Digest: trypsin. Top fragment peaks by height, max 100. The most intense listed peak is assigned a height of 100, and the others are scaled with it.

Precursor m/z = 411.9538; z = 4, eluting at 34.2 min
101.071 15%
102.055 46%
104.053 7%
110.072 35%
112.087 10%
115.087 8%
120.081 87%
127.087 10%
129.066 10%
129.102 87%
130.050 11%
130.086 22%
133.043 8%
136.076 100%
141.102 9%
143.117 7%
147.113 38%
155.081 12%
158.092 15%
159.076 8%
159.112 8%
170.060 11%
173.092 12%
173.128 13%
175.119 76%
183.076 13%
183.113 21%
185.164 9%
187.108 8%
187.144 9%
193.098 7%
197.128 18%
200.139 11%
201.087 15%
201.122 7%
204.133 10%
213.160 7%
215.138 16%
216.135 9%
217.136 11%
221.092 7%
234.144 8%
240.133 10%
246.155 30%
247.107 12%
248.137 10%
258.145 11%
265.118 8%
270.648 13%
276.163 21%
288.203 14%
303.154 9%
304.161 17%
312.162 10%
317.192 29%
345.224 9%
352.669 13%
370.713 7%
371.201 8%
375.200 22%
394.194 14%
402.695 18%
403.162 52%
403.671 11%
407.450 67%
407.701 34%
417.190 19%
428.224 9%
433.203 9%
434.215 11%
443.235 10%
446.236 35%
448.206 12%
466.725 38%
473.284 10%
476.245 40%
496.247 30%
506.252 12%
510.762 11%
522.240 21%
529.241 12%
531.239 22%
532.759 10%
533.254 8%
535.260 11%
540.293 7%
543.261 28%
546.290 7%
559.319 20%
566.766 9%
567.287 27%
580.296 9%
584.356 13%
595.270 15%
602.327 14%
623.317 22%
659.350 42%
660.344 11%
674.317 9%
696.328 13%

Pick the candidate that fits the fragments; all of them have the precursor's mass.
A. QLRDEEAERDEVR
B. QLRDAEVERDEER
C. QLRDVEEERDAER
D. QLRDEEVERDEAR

Final answer: B, QLRDAEVERDEER. Matched b and y ions: 3 for A, 8 for B, 6 for C and 5 for D.

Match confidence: secure
Annotation:
a1	101.07
imm. E	102.06
imm. R-NH3	112.09
y1-NH3	158.09
y1	175.12
b4-H2O++	248.14
y2	304.16
y5++	352.67
parent-H2O++++	407.45
parent-NH3++++	407.70
y6++	417.19
y3	433.20
y7++	466.73
b4-NH3	496.25
y12+++	506.25
y8-H2O++	522.24
y9++	566.77
b5-NH3	567.29
b6-NH3	696.33